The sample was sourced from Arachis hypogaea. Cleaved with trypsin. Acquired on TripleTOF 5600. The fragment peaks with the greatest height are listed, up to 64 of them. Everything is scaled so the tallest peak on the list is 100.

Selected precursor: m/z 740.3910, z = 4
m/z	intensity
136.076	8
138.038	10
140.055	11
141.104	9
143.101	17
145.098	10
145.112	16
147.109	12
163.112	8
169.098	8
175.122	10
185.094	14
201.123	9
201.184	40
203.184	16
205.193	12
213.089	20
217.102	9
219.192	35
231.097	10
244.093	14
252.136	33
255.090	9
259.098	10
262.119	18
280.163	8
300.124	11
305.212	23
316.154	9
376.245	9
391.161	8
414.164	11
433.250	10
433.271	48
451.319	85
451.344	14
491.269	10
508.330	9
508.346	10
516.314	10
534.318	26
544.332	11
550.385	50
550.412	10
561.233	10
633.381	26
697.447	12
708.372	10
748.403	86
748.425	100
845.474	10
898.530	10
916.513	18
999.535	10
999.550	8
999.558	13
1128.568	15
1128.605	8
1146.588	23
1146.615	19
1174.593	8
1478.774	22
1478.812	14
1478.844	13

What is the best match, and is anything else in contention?
[iTRAQ8plex]-QTVDPATEVVFNENPDSNFVK[iTRAQ8plex]
Certainty: 99%
Other possibilities: none in contention

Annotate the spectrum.
| m/z | ion |
|---|---|
| 305.212 | whole tag |
| 391.161 | internal-FNE |
| 414.164 | internal-NPDS |
| 433.271 | b1 |
| 451.319 | y1 |
| 516.314 | b2-H2O |
| 534.318 | b2 |
| 550.385 | y2 |
| 561.233 | internal-PDSNF |
| 633.381 | b3 |
| 697.447 | y3 |
| 748.425 | b4 |
| 845.474 | b5 |
| 898.530 | y5 |
| 916.513 | b6 |
| 999.535 | b7-H2O |
| 1128.568 | b8-H2O |
| 1146.588 | b8 |